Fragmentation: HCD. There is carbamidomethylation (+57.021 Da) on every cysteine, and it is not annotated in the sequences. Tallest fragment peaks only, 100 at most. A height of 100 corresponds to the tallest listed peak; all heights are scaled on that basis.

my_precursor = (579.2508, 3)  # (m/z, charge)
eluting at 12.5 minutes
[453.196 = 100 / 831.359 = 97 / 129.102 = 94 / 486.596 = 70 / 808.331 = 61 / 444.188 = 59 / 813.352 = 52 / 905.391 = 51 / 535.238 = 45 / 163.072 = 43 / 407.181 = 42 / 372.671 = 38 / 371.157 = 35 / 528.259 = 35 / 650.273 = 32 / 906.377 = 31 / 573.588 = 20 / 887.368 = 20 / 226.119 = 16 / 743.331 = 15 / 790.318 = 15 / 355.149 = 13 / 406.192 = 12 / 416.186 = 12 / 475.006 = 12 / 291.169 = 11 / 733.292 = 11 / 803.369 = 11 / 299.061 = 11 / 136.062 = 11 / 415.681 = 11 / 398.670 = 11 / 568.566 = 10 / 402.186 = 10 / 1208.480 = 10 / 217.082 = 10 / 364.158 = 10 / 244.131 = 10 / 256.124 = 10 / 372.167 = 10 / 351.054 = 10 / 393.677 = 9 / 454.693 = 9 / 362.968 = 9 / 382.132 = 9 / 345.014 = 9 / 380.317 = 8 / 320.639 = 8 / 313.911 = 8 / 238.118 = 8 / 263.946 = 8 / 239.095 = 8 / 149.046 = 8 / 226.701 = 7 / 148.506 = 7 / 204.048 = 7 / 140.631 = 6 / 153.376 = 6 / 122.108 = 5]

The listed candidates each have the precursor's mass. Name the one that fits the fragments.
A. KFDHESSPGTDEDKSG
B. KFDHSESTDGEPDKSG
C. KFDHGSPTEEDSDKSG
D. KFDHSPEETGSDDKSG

Candidate A. b and y ions with a match: 13 for A, 10 for B, 5 for C and 5 for D.

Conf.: 0.99
Fragment annotation: 163.072 [y2], 217.082 [internal ES], 244.131 [internal DK], 291.169 [y3], 320.639 [b5-NH3^2+], 364.158 [b6-NH3^2+], 371.157 [internal PGTD], 372.671 [b6^2+], 406.192 [y4], 407.181 [b7-H2O^2+], 416.186 [b7^2+], 444.188 [y9-H2O^2+], 453.196 [y9^2+], 528.259 [b4], 535.238 [y5], 650.273 [y6], 733.292 [y7-H2O], 790.318 [y8-H2O], 803.369 [a7], 808.331 [y8], 813.352 [b7-H2O], 831.359 [b7], 887.368 [y9-H2O], 905.391 [y9], 1208.480 [y12]